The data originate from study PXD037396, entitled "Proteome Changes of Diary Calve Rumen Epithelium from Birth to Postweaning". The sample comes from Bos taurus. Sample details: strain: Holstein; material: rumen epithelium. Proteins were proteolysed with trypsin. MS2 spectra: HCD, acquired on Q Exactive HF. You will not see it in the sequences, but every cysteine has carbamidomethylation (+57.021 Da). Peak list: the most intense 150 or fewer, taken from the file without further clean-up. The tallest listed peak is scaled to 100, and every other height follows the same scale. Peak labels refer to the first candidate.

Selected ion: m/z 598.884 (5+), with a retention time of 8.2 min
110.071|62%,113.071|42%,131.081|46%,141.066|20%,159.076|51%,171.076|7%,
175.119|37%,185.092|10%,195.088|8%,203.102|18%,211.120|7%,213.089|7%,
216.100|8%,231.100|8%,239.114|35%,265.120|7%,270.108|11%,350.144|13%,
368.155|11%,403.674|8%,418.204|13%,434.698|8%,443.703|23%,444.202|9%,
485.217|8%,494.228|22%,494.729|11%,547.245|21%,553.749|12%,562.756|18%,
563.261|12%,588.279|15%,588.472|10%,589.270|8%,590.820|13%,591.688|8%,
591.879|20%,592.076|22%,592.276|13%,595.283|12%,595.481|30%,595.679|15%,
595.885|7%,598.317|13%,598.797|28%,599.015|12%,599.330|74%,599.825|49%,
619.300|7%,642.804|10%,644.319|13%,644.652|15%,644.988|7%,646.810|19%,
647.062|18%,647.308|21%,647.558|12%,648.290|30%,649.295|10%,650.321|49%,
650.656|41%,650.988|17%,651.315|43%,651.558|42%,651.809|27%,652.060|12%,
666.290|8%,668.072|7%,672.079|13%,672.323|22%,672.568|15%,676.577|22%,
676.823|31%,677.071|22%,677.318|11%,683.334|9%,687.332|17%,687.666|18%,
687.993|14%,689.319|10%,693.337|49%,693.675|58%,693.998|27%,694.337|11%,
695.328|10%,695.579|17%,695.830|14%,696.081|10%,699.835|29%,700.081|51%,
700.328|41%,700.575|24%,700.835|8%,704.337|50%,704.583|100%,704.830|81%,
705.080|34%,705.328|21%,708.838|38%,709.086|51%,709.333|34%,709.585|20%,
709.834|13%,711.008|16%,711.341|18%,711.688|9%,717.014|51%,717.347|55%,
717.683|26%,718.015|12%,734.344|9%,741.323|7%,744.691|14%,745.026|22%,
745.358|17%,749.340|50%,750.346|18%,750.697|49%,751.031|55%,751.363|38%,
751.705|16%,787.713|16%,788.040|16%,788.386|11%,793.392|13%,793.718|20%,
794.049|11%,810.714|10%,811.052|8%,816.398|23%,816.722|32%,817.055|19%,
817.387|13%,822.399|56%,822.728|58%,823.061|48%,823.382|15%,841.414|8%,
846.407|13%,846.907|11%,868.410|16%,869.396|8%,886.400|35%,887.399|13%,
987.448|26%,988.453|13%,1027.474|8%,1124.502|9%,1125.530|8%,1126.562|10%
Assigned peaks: 175.119 = y1 +R; 418.204 = y3 +QD; 547.245 = y4 +E; 648.290 = y5 +T; 749.340 = y6 +T; 886.400 = y7 +H; 443.703 = y7^2; 987.448 = y8 +T; 494.228 = y8^2; 1124.502 = y9 +H; 562.756 = y9^2; 619.300 = y10^2 +I; 683.334 = y11^2 +Q; 846.407 = y14^2 +PQT; 650.321 = y16^3 +TR; 693.337 = y17^3 +E; 717.014 = y18^3 +A; 1125.530 = y19^2 +T; 750.697 = y19^3; 793.392 = y20^3 +Q; 822.399 = y21^3 +S; 159.076 = b2 +GT; 741.323 = b7; 265.120 = y4-H2O^2; 434.698 = y7-H2O^2; 485.217 = y8-H2O^2; 553.749 = y9-H2O^2; 141.066 = b2-H2O; 270.108 = b3-H2O; 868.410 = b16-H2O^2; 131.081 = a2; 595.283 = precursor-H2O^5; 595.481 = precursor-NH3^5; 350.144 = internal ETH-H2O; 368.155 = internal ETH; 110.071 = imm. H; 444.202 = y7^2 13C; 494.729 = y8^2 13C; 563.261 = y9^2 13C; 595.679 = precursor-NH3^5 13C; 595.885 = precursor-NH3^5 13C2; 649.295 = y5 13C; 650.656 = y16^3 13C; 650.988 = y16^3 13C2; 693.675 = y17^3 13C; 717.347 = y18^3 13C; 717.683 = y18^3 13C2; 718.015 = y18^3 13C3; 750.346 = y6 13C; 751.031 = y19^3 13C; 751.363 = y19^3 13C2; 822.728 = y21^3 13C; 823.061 = y21^3 13C2; 846.907 = y14^2 13C; 887.399 = y7 13C; 988.453 = y8 13C
First choice: GTETHSQTAETRPQTQIHTHTTEQDR [confident, 99%]
Modified residues: none | Calculated monoisotopic mass: 2989.3874 Da | Backbone bonds with an ion: 18 of 25 | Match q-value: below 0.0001 | Protein match: Cornulin (CRNN, A0A3Q1M0A1) | Organism: Bos taurus